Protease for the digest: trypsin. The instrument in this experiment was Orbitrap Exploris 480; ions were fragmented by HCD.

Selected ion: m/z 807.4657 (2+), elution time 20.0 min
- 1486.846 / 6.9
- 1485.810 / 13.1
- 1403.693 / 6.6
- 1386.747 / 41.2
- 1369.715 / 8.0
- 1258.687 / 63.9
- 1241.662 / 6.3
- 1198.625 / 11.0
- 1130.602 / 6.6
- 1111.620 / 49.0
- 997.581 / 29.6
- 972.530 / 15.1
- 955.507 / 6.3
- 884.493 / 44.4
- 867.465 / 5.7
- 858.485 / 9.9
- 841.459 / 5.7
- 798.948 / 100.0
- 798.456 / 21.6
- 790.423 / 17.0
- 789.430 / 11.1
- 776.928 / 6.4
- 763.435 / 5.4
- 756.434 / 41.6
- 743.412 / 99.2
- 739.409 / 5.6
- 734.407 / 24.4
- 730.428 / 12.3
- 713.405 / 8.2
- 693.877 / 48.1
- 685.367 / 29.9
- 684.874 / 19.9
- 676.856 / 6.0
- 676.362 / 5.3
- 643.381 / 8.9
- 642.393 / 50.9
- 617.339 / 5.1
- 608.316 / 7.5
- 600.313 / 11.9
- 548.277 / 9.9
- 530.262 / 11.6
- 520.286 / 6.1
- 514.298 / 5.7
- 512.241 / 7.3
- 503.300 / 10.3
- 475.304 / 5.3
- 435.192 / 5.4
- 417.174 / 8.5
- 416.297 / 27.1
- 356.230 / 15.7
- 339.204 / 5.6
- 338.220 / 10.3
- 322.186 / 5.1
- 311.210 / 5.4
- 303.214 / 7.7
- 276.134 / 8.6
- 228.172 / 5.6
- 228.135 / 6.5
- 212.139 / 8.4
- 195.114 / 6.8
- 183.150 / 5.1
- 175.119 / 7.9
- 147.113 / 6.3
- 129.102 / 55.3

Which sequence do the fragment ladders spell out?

In neutral form, the 2+ precursor at m/z 807.4657 has a mass of 1612.917 Da.

y ladder as read from the C-terminus, with water plus a proton (19.018) as the base:
y1 147.113: +128.095 = K
y2 303.214: +156.101 = R
y3 416.297: +113.083 = L/I
y5 642.393: +226.096 = a gap (could be E + P, in either order)
y6 756.434: +114.041 = N
y7 884.493: +128.059 = Q
y8 997.581: +113.088 = L/I
y9 1111.620: +114.039 = N
y10 1258.687: +147.067 = F
y11 1386.747: +128.060 = Q
y12 1485.810: +99.063 = V
Subtracting the last y ion from MH+: 128.11 = K

Series: b; read from: N-terminus; start: a proton (1.007):
b2 228.172: +227.165 = a gap (could be K + V, in either order)
b3 356.230: +128.058 = Q
b4 503.300: +147.070 = F
b5 617.339: +114.039 = N
b6 730.428: +113.089 = L/I
b7 858.485: +128.057 = Q
b8 972.530: +114.045 = N
b10 1198.625: +226.095 = a gap (could be E + P, in either order)
Subtract the last b ion from the whole peptide (MH+, less water): 397.29 = an open gap

Putting the steps together: KVQFNLQN[gap 226.095]LRK. This is not a full sequence. Mass does not tell L from I, so L stands for either.

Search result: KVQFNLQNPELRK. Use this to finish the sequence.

The gap of 226.095 is PE, calculated 226.095.
Calculated mass 1612.905 Da; observed 1612.917 Da.

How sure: probable, 90%
Peaks accounted for: 129.102 -> y1-H2O; 147.113 -> y1; 228.135 -> VQ internal; 228.172 -> b2; 276.134 -> QF internal; 303.214 -> y2; 338.220 -> b3-H2O; 339.204 -> b3-NH3; 356.230 -> b3; 416.297 -> y3; 475.304 -> a4; 503.300 -> b4; 600.313 -> b5-NH3; 617.339 -> b5; 642.393 -> y5; 684.874 -> y11-H2O^2+; 685.367 -> y11-NH3^2+; 693.877 -> y11^2+; 713.405 -> b6-NH3; 730.428 -> b6; 734.407 -> b12^2+; 739.409 -> y6-NH3; 743.412 -> y12^2+; 756.434 -> y6; 798.456 -> p-H2O^2+; 798.948 -> p-NH3^2+; 841.459 -> b7-NH3; 858.485 -> b7; 867.465 -> y7-NH3; 884.493 -> y7; 955.507 -> b8-NH3; 972.530 -> b8; 997.581 -> y8; 1111.620 -> y9; 1198.625 -> b10; 1241.662 -> y10-NH3; 1258.687 -> y10; 1369.715 -> y11-NH3; 1386.747 -> y11; 1485.810 -> y12